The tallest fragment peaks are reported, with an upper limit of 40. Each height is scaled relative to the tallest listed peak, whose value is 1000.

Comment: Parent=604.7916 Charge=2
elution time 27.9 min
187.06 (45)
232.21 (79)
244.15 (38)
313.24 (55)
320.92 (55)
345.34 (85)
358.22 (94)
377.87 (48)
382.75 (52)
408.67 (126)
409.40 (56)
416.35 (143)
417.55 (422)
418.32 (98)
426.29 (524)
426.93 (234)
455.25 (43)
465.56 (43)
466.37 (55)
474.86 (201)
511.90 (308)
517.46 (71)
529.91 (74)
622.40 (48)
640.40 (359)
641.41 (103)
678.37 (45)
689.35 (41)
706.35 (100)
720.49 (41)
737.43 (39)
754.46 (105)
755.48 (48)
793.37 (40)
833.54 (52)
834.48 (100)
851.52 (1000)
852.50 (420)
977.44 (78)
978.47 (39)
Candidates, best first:
- DAGNPNHSAIGR (prob. 0.99)
Modifications: none
Monoisotopic mass: 1207.5694 Da
Error: -0.6 ppm
Matched intensity: 73%
Bonds covered: 9 of 11
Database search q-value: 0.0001
Protein: PhoH-like ATPase (phoH, Q6MPT0)
Stretches of unproven order: D1-A2, G11-R12
Matched peaks:
187.06,b2
232.21,y2
244.15,b3
320.92,y6^2
345.34,y3
358.22,b4
377.87,y7^2
416.35,y4
426.29,y8^2
455.25,b5
511.90,y10^2
622.40,y6-H2O
640.40,y6
641.41,y6 M+1
678.37,a7
689.35,b7-NH3
706.35,b7
737.43,y7-NH3
754.46,y7
755.48,y7 M+1
793.37,b8
833.54,y8-H2O
834.48,y8-NH3
851.52,y8
852.50,y8 M+1
977.44,b10
978.47,b10 M+1

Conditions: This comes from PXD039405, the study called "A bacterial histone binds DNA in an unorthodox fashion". Recorded for this sample: organism: Bdellovibrio bacteriovorus; material: cells; extract: sucrose gradient top fraction (soluble cytosolic proteins); method: LTQ Orbitrap Velos, CID, 120 min stepped gradient. The enzyme used for digestion was trypsin. Peptide fragmentation: CID. Fragments were measured at unit resolution, so match them within 0.5 m/z.